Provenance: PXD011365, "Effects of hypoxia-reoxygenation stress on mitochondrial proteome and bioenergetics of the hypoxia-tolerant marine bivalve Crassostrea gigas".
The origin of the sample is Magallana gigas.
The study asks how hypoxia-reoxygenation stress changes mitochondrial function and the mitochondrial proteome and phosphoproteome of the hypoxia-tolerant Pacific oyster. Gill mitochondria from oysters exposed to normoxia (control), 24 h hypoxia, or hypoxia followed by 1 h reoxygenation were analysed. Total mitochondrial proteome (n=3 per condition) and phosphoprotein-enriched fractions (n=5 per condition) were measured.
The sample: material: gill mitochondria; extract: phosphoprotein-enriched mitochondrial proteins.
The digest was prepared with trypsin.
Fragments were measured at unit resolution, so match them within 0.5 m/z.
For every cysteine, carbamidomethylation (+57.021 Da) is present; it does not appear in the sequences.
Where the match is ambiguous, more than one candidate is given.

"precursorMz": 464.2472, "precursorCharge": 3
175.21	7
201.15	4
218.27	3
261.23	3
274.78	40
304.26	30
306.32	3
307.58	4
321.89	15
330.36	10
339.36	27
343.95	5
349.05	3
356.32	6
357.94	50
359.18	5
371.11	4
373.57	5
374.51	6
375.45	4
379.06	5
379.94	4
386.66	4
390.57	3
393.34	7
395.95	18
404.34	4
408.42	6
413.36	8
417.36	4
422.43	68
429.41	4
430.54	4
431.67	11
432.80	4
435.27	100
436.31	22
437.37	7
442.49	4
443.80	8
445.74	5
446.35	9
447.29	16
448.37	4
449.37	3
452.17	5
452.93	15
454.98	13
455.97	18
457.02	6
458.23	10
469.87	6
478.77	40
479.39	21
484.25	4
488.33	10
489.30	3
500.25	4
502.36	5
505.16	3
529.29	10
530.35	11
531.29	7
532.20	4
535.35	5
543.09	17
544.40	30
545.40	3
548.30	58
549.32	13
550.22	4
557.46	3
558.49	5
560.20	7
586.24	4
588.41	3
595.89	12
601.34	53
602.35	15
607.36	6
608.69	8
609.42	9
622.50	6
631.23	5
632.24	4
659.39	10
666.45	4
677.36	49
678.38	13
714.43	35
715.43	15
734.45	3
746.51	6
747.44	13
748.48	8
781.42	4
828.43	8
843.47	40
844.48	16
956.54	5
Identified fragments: y1 175.21, y4(2+) 274.78, y2 304.26, y5-H2O(2+) 330.36, y5(2+) 339.36, b6(2+) 357.94, y6(2+) 395.95, b7(2+) 422.43, y3 435.27, y3 M+1 436.31, prec-H2O(3+) 458.23, b8(2+) 478.77, b4 488.33, b4 M+1 489.30, y4-H2O 530.35, b9(2+) 544.40, y4 548.30, y4 M+1 549.32, b5 601.34, b5 M+1 602.35, b10(2+) 608.69, y5 677.36, y5 M+1 678.38, b6 714.43, b6 M+1 715.43, b7 843.47, b7 M+1 844.48, b8 956.54
Proposed peptide: KTEELLELMER (high, 99%)
Modified residues: none; Elemental formula: C59H103N15O21S; Order not fixed by the main ion series: K1-E4